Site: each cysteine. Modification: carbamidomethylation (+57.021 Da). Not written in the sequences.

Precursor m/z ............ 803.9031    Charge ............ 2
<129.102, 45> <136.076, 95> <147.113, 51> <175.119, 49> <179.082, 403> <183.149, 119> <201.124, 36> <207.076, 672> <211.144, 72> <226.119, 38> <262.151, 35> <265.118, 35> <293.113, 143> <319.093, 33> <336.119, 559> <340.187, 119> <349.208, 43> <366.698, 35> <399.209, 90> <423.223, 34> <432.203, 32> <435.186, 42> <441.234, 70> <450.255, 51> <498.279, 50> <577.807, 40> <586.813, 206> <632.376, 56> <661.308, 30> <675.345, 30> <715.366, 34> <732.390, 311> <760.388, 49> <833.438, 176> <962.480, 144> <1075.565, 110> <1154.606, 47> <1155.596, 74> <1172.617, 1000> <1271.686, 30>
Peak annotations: 136.076 imm. Y; 175.119 y1; 179.082 a1; 183.149 internal-PL-CO; 207.076 b1; 211.144 internal-PL; 262.151 y2; 336.119 b2; 340.187 internal-PLE; 366.698 y6++; 399.209 y3; 435.186 b3; 441.234 internal-PLET; 498.279 y4; 577.807 y10-H2O++; 586.813 y10++; 675.345 internal-PLETPH; 715.366 y6-NH3; 732.390 y6; 833.438 y7; 962.480 y8; 1075.565 y9; 1154.606 y10-H2O; 1155.596 y10-NH3; 1172.617 y10; 1271.686 y11
ID: (carb)-YEVPLETPHVHSR
Estimated confidence: 99%
Modified residues: carbamylation on the N-terminus
Elemental formula: C71H107N21O22
Calculated mass: 1605.7900 Da
Precursor mass error: +1.1 ppm
Share of listed intensity explained: 87%
Species: Homo sapiens
Measured neutral mass: 1605.792 Da

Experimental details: The sample was obtained from Homo sapiens. Recorded for this sample: clinical group: histologically normal; time: adult; material: monocytes; extract: basic reversed-phase peptide fractionation; method: basic reversed-phase fractionation, LTQ Orbitrap Elite; fraction: 17. Digestion enzyme: trypsin. These are HCD spectra.